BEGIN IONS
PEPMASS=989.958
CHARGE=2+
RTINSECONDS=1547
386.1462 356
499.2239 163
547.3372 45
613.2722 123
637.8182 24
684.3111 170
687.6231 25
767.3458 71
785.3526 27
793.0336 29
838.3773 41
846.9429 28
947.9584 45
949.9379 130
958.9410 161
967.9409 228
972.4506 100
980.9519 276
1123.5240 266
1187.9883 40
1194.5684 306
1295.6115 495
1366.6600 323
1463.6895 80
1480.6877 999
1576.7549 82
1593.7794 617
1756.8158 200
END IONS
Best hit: [+27.9949]-GHYLNATAGTC[+57.0215]EEMIKR
Certainty: 45%
Next best: [+27.9949]-GHYLNATAGTC[+57.0215]EEMLKR [45%]
I/L variants: identical fragment masses.
Peak annotations, taking the likeliest candidate:
b3: 386.15
b4: 499.22
y4: 547.34
b5: 613.27
b6: 684.31
b7-H2O: 767.35
b7: 785.35
b8-H2O: 838.38
p-H2O++: 980.95
y9: 1123.52
y10: 1194.57
y11: 1295.61
y12: 1366.66
y13-NH3: 1463.69
y13: 1480.69
y14-NH3: 1576.75
y14: 1593.78
y15: 1756.82

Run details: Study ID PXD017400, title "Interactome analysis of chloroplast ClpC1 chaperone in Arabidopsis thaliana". The biological source of the sample is Arabidopsis thaliana. Peptides were produced with trypsin as the protease. Spectra from Q Exactive.